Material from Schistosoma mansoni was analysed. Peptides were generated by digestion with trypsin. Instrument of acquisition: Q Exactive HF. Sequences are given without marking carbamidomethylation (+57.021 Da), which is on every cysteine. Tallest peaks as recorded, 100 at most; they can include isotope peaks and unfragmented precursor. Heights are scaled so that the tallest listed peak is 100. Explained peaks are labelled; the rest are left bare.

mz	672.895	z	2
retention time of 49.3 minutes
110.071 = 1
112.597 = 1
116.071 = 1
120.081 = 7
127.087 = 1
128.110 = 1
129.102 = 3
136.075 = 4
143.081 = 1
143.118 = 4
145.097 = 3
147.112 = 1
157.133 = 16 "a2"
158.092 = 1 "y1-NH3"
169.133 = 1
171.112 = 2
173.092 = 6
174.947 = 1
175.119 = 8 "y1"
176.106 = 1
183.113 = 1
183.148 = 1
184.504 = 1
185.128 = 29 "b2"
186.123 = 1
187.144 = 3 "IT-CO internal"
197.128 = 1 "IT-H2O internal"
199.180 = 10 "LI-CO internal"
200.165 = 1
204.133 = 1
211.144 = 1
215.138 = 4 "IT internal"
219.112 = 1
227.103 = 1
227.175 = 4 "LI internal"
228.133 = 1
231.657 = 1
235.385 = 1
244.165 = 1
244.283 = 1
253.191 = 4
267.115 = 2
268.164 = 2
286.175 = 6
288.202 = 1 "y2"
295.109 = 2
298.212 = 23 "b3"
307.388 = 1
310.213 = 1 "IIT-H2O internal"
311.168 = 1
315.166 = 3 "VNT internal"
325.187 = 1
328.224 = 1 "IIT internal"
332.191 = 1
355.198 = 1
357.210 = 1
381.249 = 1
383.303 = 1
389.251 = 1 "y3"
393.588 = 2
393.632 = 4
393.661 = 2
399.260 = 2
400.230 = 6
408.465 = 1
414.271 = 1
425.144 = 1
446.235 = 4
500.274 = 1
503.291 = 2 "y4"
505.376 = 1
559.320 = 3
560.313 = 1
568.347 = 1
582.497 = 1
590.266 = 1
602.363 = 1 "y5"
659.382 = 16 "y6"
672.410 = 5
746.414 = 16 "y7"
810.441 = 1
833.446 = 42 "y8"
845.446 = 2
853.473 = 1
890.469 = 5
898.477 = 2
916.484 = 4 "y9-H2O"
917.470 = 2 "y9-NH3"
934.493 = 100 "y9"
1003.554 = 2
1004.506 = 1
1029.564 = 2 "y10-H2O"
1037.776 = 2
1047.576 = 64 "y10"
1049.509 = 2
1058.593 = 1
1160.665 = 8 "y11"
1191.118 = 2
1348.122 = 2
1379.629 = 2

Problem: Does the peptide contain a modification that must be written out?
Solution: Negative.

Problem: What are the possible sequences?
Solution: ALIITSSGVNTIR
ID confidence: secure, 99%
Not ruled out: none in contention

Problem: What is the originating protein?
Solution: 200-kDa GPI-anchored surface glycoprotein (A0A3Q0KCT5), residues 613 to 625; it is shared, with other genes numbering 1.

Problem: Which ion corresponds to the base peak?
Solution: The ion y9 gives the peak at m/z 934.493; it corresponds to the last 9 residues (TSSGVNTIR), charge 1+.